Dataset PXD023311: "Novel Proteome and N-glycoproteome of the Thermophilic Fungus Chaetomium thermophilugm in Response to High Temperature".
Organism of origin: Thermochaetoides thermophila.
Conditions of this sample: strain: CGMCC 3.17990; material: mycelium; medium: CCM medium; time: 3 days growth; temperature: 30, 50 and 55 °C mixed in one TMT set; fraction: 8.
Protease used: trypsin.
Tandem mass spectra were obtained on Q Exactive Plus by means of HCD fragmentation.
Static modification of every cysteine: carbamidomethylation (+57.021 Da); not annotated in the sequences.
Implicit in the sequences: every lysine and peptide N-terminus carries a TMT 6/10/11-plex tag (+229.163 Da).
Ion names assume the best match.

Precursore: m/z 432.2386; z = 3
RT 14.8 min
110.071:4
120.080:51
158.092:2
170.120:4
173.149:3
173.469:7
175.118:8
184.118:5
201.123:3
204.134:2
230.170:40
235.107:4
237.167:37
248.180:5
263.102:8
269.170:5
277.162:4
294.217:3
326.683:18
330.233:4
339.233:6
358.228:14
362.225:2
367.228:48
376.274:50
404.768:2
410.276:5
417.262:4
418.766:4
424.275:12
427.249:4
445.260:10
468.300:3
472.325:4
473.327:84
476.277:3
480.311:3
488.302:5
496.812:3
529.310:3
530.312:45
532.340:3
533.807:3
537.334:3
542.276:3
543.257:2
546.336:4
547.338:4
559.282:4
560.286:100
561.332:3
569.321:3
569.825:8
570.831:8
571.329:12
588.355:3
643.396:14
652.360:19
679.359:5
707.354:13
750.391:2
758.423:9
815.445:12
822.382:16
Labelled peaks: y1 at 376.274, y2 at 473.327, y2(2+) at 237.167, y3 at 588.355, b1 at 358.228, b2 at 445.260, b3 at 560.286, b4 at 707.354, b5 at 822.382, y3-NH3 at 571.329, b2-H2O at 427.249, b3-H2O at 542.276, b3-NH3 at 543.257, a1 at 330.233, a2 at 417.262, a4 at 679.359, DF-CO internal at 235.107, DF internal at 263.102, Imm-F at 120.080, cleaved tag at 230.170
Best match: QSDFDPK (0.99)
Matched intensity: 59%; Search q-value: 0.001; Species: Chaetomium thermophilum; Observed mass: 1293.694 Da; Order taken from the database: none